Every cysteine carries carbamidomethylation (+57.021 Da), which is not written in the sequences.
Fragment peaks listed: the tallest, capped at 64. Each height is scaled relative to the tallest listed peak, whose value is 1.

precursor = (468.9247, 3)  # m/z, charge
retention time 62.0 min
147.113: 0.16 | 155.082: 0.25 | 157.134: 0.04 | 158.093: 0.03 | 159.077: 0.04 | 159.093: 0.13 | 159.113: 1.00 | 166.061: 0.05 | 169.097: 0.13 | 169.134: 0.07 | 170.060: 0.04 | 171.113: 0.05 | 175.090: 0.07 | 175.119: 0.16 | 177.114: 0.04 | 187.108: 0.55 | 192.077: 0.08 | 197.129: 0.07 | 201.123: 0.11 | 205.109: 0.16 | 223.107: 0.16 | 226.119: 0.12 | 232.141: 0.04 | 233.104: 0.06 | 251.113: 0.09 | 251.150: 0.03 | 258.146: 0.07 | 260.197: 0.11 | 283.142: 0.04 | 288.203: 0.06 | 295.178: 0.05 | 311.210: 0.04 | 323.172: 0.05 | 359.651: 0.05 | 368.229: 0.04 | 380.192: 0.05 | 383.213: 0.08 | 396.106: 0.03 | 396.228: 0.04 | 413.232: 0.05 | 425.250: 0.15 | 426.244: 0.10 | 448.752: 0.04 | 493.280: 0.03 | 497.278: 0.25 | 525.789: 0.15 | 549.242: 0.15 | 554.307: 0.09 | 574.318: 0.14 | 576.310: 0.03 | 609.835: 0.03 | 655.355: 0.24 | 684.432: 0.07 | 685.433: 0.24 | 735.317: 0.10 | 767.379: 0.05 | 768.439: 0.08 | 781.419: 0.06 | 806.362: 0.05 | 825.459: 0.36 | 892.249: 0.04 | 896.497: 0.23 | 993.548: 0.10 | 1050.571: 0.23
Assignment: SVAPGPAGLTEHLR
Probability: 99%
Modified residues: none
Theoretical neutral mass: 1403.7521 Da
Precursor mass error: +0.1 ppm
Explained intensity: 63%
Cleavages seen: 11 of 13
Neutral mass: 1403.752 Da
Order not fixed by the main ion series: S1-V2, E11-H12
Peak identities: 155.082 is internal PG, 158.093 is y1-NH3, 159.113 is a2, 169.097 is b2-H2O, 171.113 is internal VA, 175.119 is y1, 187.108 is b2, 226.119 is internal APG, 251.150 is internal HL, 258.146 is b3, 283.142 is internal GPAG, 288.203 is y2, 323.172 is internal APGP, 380.192 is internal EHL, 383.213 is y11(3+), 413.232 is y7(2+), 448.752 is y8(2+), 493.280 is internal PGPAGL, 497.278 is y9(2+), 525.789 is y10(2+), 554.307 is y4, 574.318 is y11(2+), 609.835 is y12(2+), 655.355 is y5, 768.439 is y6, 825.459 is y7, 896.497 is y8, 993.548 is y9, 1050.571 is y10

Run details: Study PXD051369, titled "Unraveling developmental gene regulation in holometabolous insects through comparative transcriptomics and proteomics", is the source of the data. The biological material was derived from Bombyx mori. Conditions of this sample: material: whole animal; time: egg, freshly laid (white); stage: egg. Digestion enzyme: trypsin. Tandem mass spectra were obtained on Orbitrap Exploris 480 by means of HCD fragmentation.